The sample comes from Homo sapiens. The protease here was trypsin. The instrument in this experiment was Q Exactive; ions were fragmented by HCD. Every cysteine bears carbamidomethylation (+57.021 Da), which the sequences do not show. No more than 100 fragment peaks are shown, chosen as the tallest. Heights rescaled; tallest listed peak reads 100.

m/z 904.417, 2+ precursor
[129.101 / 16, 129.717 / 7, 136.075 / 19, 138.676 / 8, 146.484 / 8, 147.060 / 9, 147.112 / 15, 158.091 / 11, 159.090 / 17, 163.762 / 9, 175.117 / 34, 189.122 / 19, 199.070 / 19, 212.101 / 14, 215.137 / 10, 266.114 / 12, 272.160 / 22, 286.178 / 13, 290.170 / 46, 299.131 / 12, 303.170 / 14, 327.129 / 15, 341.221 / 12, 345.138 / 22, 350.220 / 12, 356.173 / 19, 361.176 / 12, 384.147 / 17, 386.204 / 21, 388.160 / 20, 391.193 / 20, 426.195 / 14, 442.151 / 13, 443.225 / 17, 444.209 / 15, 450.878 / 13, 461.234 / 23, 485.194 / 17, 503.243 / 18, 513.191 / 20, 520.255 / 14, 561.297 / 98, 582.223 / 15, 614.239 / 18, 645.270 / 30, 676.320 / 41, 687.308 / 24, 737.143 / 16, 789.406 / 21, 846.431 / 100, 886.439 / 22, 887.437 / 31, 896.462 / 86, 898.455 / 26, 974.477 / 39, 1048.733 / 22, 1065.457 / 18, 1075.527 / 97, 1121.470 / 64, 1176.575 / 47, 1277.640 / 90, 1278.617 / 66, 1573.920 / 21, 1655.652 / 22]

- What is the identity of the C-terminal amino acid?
  Arginine, symbol R.

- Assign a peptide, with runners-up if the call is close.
  AGTDGETTTQGLDGLSER
Confidence in the match: 0.99

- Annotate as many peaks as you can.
  y1-NH3 (158.091), y1 (175.117), b3-H2O (212.101), b4-H2O (327.129), b4 (345.138), b5-H2O (384.147), y3 (391.193), b6-H2O (513.191), y5 (561.297), b7-H2O (614.239), y6 (676.320), y7 (789.406), y8 (846.431), y9 (974.477), y10 (1075.527), y11 (1176.575), y12 (1277.640)

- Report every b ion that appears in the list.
  b4.

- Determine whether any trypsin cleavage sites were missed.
  No site was missed.